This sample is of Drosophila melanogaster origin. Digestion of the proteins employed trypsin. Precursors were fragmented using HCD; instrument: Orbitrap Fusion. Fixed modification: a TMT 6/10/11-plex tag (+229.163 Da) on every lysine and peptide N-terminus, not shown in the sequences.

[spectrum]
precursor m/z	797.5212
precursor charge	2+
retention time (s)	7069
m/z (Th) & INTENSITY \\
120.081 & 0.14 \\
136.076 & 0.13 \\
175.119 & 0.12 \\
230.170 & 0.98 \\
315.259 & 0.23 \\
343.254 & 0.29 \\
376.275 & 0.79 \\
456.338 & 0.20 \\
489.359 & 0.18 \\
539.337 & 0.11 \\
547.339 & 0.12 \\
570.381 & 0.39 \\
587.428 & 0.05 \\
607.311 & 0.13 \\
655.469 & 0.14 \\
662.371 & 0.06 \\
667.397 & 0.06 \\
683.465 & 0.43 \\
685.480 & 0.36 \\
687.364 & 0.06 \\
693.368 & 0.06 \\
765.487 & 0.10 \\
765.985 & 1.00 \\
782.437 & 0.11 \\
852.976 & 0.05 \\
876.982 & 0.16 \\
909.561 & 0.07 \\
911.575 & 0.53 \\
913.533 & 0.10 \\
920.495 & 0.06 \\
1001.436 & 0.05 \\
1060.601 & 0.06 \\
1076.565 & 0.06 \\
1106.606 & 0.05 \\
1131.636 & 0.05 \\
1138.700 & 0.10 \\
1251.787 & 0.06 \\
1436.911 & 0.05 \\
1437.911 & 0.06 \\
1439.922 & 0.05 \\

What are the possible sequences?
LLNLPEPVIK (almost certain)

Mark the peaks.
376.275 y1 | 489.359 y2 | 685.480 y4 | 911.575 y6 | 1138.700 y8 | 1251.787 y9 | 343.254 b1 | 456.338 b2 | 570.381 b3 | 683.465 b4 | 909.561 b6 | 315.259 a1 | 655.469 a4 | 230.170 tag ion

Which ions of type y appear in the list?
y1, y2, y4, y6, y8 and y9.

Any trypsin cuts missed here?
Zero missed sites.

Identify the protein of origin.
Protein farnesyltransferase subunit beta (Fntb, Q9VEV7), residues 200 to 209.